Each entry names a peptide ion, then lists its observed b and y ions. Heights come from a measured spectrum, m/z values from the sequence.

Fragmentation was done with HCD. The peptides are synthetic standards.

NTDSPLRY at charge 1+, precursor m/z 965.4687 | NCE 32
- 216.098 | 3 "b(2)"
- 338.182 | 2 "y(2)"
- 418.157 | 5 "b(4)"
- 515.210 | 2 "b(5)"
- 548.319 | 10 "y(4)"
- 635.351 | 100 "y(5)"
- 750.378 | 5 "y(6)"
- 784.395 | 11 "b(7)"
- 851.426 | 1 "y(7)"

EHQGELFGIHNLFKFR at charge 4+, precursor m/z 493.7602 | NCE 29
- 175.119 | 4 "y(1)"
- 267.109 | 8 "b(2)"
- 291.119 | 3 "b(5)++"
- 321.184 | 3 "y(7)+++"
- 322.187 | 4 "y(2)"
- 347.661 | 2 "b(6)++"
- 358.878 | 2 "y(8)+++"
- 377.886 | 9 "y(9)+++"
- 395.167 | 4 "b(3)"
- 412.742 | 2 "y(6)++"
- 426.908 | 21 "y(10)+++"
- 450.282 | 7 "y(3)"
- 452.189 | 3 "b(4)"
- 464.603 | 3 "y(11)+++"
- 481.272 | 46 "y(7)++"
- 537.814 | 10 "y(8)++"
- 566.325 | 100 "y(9)++"
- 569.311 | 2 "y(14)+++"
- 581.231 | 29 "b(5)"
- 597.351 | 7 "y(4)"
- 639.859 | 76 "y(10)++"
- 688.341 | 1 "b(12)++"
- 694.315 | 25 "b(6)"
- 696.401 | 8 "y(11)++"
- 710.435 | 5 "y(5)"
- 789.433 | 1 "y(13)++"
- 824.478 | 12 "y(6)"
- 898.405 | 3 "b(8)"
- 961.537 | 4 "y(7)"

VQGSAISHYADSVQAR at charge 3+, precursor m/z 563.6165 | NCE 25
- 228.134 | 16 "b(2)"
- 285.156 | 1 "b(3)"
- 523.754 | 2 "y(9)++"
- 560.315 | 3 "y(5)"
- 567.270 | 6 "y(10)++"
- 623.812 | 3 "y(11)++"
- 659.331 | 4 "y(12)++"
- 675.342 | 2 "y(6)"
- 702.847 | 5 "y(13)++"
- 722.347 | 3 "b(14)++"
- 731.358 | 100 "y(14)++"
- 746.379 | 4 "y(7)"
- 795.387 | 10 "y(15)++"
- 909.442 | 4 "y(8)"
- 1046.501 | 1 "y(9)"
- 1133.533 | 2 "y(10)"

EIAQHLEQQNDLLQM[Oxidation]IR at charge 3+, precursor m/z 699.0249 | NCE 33
- 175.119 | 25 "y(1)"
- 243.134 | 17 "b(2)"
- 288.203 | 15 "y(2)"
- 290.148 | 2 "b(5)++"
- 314.171 | 1 "b(3)"
- 338.694 | 8 "y(5)++"
- 435.238 | 29 "y(3)"
- 475.241 | 2 "b(8)++"
- 539.270 | 4 "b(9)++"
- 563.297 | 98 "y(4)"
- 579.289 | 28 "b(5)"
- 653.805 | 10 "b(11)++"
- 676.381 | 100 "y(5)"
- 692.373 | 18 "b(6)"
- 789.465 | 34 "y(6)"
- 821.415 | 30 "b(7)"
- 827.422 | 5 "y(13)++"
- 904.492 | 29 "y(7)"
- 926.970 | 5 "y(15)++"
- 949.474 | 22 "b(8)"
- 1018.535 | 22 "y(8)"
- 1077.532 | 9 "b(9)"
- 1146.594 | 4 "y(9)"
- 1306.602 | 9 "b(11)"
- 1403.695 | 2 "y(11)"

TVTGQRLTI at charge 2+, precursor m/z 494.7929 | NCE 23
- 132.102 | 3 "y(1)"
- 201.123 | 37 "b(2)"
- 233.150 | 5 "y(2)"
- 302.171 | 6 "b(3)"
- 394.735 | 16 "y(7)++"
- 429.246 | 5 "b(8)++"
- 444.269 | 2 "y(8)++"
- 502.335 | 2 "y(4)"
- 630.393 | 3 "y(5)"
- 643.352 | 1 "b(6)"
- 687.415 | 14 "y(6)"
- 756.436 | 5 "b(7)"
- 788.462 | 100 "y(7)"
- 857.484 | 4 "b(8)"